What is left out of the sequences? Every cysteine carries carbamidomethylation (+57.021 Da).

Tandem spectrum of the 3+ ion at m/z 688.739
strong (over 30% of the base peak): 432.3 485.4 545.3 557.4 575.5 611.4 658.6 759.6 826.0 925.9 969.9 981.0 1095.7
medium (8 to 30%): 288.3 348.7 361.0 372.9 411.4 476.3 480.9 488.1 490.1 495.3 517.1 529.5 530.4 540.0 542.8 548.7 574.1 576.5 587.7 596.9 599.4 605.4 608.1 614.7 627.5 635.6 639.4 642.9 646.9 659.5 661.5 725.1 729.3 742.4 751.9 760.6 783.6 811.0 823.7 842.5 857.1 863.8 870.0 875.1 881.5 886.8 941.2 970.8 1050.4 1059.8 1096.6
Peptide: ITTVAKPVGLDPITLLQER (confidence 0.99)
Elemental formula: C93H162N24O28
Monoisotopic mass: 2063.1990 Da
Explained intensity: 49%
Backbone bonds with an ion: 12 of 18
Taxon: Drosophila melanogaster
Residues the ladder does not order: I1-T2, A5-K6, P7-G9, Q17-R19
Ions assigned: 432.3 is y3, 545.3 is y4, 658.6 is y5, 759.6 is y6, 969.9 is y8, 485.4 is y8++, 542.8 is y9++, 599.4 is y10++, 826.0 is y15++, 875.1 is y16++, 925.9 is y17++, 614.7 is b6, 981.0 is b10, 1095.7 is b11, 548.7 is b11++, 596.9 is b12++, 288.3 is a3, 659.5 is y5 isotope, 970.8 is y8 isotope, 1096.6 is b11 isotope

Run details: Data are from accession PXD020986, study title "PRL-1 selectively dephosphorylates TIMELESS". The sample was sourced from Drosophila melanogaster. Conditions of this sample: strain: S2; material: cells, immunoprecipitated gel band. Proteins were cut into peptides with trypsin. Acquisition details: instrument LTQ Orbitrap Elite, fragmentation CID. Fragment masses are of low resolution, good to about 0.5 m/z.